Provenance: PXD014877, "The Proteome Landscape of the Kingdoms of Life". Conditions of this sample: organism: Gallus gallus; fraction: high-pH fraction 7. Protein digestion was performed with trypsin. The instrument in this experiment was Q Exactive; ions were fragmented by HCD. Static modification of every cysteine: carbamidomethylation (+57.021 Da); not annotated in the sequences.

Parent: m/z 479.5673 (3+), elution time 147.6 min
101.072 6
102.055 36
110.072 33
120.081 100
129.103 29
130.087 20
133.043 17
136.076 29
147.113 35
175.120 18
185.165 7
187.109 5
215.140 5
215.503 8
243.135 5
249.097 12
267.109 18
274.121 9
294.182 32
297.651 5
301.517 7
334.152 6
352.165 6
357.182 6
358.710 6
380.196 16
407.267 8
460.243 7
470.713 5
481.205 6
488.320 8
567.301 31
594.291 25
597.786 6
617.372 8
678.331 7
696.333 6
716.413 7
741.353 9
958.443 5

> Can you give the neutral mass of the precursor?
It is 1435.680 Da, since (m/z − 1.00728) × 3 gives that value.

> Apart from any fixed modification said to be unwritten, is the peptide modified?
Nope.

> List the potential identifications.
LEHVDFECLFK
Conf.: 99%

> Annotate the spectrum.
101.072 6 none
102.055 36 imm(E)
110.072 33 imm(H)
120.081 100 imm(F)
129.103 29 y(1)-H2O
130.087 20 y(1)-NH3
133.043 17 imm(C(cam))
136.076 29 none
147.113 35 y(1)
175.120 18 none
185.165 7 none
187.109 5 none
215.140 5 a(2)
215.503 8 none
243.135 5 b(2)
249.097 12 int(EH-H2O)
267.109 18 int(EH)
274.121 9 int(CL)
294.182 32 y(2)
297.651 5 b(5)^2
301.517 7 none
334.152 6 none
352.165 6 int(HVD)
357.182 6 none
358.710 6 none
380.196 16 b(3)
407.267 8 y(3)
460.243 7 none
470.713 5 y(7)-H2O^2
481.205 6 int(EHVD)
488.320 8 none
567.301 31 y(4)
594.291 25 b(5)
597.786 6 y(9)^2
617.372 8 none
678.331 7 y(5)-H2O
696.333 6 y(5)
716.413 7 none
741.353 9 b(6)
958.443 5 y(7)

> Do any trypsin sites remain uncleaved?
None present.